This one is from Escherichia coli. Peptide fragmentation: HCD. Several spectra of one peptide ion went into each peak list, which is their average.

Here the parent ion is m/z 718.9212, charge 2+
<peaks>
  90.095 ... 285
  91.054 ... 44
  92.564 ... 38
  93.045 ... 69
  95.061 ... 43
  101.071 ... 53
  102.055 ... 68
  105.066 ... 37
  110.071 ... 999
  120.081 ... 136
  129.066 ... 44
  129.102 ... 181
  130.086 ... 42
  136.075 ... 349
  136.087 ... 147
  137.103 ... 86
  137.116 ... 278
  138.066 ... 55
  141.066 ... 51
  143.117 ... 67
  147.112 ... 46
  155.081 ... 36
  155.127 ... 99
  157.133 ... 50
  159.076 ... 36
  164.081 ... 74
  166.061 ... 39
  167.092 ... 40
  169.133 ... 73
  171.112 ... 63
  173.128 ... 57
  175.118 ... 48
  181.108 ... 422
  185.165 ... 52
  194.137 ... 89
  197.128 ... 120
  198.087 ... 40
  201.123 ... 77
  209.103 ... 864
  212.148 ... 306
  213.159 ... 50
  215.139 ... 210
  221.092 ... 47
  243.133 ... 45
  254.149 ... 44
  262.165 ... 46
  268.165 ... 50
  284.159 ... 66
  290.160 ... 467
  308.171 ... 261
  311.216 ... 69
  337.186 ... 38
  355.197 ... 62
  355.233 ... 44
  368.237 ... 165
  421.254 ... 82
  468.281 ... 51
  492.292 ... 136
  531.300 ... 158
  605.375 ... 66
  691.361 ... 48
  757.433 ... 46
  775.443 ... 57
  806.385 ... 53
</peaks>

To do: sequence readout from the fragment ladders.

A neutral mass of 1435.828 Da follows from the precursor at m/z 718.9212 with charge 2+.

Series: y; read from: C-terminus; start: water plus a proton (19.018):
y1 155.127: +136.109 = K(+8.01)
y2 212.148: +57.021 = G
y3 311.216: +99.068 = V
y4 368.237: +57.021 = G
y5 531.300: +163.063 = Y
What remains between the final y ion and the whole peptide (MH+)? 905.54 = a gap that this step does not resolve

We read the b series from the N-terminus, starting from a proton (1.007):
b2 209.103: +208.096 = tentatively A + H, order unknown
b3 308.171: +99.068 = V
b4 421.254: +113.083 = L/I
b5 492.292: +71.038 = A
b6 605.375: +113.083 = L/I

b 605.375 plus y 531.300 differs from the neutral mass plus two protons by 301.17 = a gap that this step does not resolve

Putting the steps together: [gap 208.096]VLAL[gap 301.17]YGVGK(+8.01). This is not a full sequence. L stands for leucine or isoleucine, which have the same mass.

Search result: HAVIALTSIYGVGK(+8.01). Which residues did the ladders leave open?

208.096 = HA (calculated 208.096)
301.17 = TSI (calculated 301.164)
The peptide's calculated mass is 1435.828 Da.

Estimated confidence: 0.99
Fragment matches: {"110.071": "imm(H)", "209.103": "b2", "290.160": "b3-H2O", "181.108": "a2", "136.075": "imm(Y)", "212.148": "y2", "137.116": "y1-H2O", "308.171": "b3", "215.139": "internal-LT", "368.237": "y4", "531.300": "y5", "492.292": "b5", "197.128": "internal-LT-H2O", "155.127": "y1", "194.137": "y2-H2O", "421.254": "b4", "201.123": "internal-SI", "311.216": "y3", "143.117": "internal-AV-CO", "605.375": "b6", "171.112": "internal-AV", "775.443": "b8-H2O", "173.128": "internal-SI-CO", "185.165": "internal-VI-CO", "213.159": "internal-VI", "221.092": "internal-YG", "355.233": "internal-AVIA"}